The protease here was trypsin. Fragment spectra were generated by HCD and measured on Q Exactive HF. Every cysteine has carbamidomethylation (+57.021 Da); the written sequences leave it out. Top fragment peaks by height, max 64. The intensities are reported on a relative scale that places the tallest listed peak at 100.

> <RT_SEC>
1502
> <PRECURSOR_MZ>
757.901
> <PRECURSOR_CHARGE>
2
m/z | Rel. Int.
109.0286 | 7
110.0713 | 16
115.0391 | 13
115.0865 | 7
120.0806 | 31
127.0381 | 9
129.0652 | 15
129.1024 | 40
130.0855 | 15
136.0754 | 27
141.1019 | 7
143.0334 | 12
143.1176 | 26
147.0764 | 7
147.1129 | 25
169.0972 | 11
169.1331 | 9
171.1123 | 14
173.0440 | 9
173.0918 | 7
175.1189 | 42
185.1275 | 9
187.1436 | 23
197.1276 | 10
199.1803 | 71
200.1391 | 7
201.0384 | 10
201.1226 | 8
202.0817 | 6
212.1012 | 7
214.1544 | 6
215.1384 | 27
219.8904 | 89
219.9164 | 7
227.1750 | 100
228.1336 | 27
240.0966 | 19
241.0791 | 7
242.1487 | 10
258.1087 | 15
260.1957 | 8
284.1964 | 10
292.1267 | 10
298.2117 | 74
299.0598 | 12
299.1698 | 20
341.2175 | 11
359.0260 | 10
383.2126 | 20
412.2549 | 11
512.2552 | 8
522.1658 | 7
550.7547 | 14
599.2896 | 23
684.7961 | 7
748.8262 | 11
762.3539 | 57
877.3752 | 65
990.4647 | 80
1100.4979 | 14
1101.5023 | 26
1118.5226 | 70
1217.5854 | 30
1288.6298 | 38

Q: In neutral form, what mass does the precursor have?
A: The m/z less the proton mass (1.00728), all multiplied by 2, is 1513.787 Da.

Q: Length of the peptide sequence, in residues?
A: Residues: 13.

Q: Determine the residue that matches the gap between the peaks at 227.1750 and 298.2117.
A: That is a gap of 71.0367, so it matches alanine (A) (residue mass 71.0371).

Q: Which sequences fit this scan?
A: ILAVQLDYSEAHR, 0.99

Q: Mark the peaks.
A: {"b2": 227.1750, "y8": 990.4647, "b3": 298.2117, "a2": 199.1803, "y9": 1118.5226, "y7": 877.3752, "y6": 762.3539, "y1": 175.1189, "y11": 1288.6298, "y10": 1217.5854, "internal-VQ": 228.1336, "Y immonium": 136.0754, "internal-AV-CO": 143.1176, "y9-NH3": 1101.5023, "y5": 599.2896, "internal-AVQ": 299.1698, "y3": 383.2126, "H immonium": 110.0713, "internal-AV": 171.1123, "y9-H2O 2+": 550.7547, "y9-H2O": 1100.4979, "internal-VQL": 341.2175, "internal-LAVQ": 412.2549, "internal-LAV": 284.1964, "internal-QL": 242.1487, "internal-LA": 185.1275, "y4": 512.2552, "internal-VQ-CO": 200.1391, "internal-QL-CO": 214.1544}

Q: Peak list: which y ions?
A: y1, y3, y4, y5, y6, y7, y8, y9, y10 and y11.

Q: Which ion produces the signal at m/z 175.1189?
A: The identity of the m/z 175.1189 peak is y1: the last residue (R), charge 1+.